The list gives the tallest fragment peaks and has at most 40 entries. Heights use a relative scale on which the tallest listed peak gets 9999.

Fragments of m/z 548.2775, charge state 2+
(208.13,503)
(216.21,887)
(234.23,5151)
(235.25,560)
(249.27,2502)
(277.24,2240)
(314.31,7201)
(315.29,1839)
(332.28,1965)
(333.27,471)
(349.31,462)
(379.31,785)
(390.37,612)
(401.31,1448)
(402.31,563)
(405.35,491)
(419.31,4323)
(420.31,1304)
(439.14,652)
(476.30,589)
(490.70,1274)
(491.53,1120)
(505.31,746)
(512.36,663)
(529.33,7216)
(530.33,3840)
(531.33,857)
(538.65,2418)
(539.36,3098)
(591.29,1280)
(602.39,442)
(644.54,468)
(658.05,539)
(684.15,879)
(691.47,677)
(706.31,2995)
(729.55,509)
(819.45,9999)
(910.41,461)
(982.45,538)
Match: LYLDWSGNK
How sure: 99%
Calculated mass: 1094.5397 Da
Precursor mass error: +0.7 ppm
Matched intensity: 36%
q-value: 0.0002
Residues the ladder does not order: S6-K9
Labelled peaks: 405.35: y_4 | 591.29: y_5 | 706.31: y_6 | 819.45: y_7 | 982.45: y_8 | 277.24: b_2 | 390.37: b_3 | 505.31: b_4 | 691.47: b_5 | 401.31: y_7-H2O++ | 249.27: a_2 | 539.36: precursor-H2O++

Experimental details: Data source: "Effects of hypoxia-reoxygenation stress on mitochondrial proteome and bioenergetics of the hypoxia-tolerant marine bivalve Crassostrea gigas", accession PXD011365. The material is from Magallana gigas. Experimental condition: material: gill mitochondria; extract: phosphoprotein-enriched mitochondrial proteins. Digest: trypsin. MS/MS fragmentation: CID. Low-resolution MS/MS; allow 0.5 m/z on fragment masses.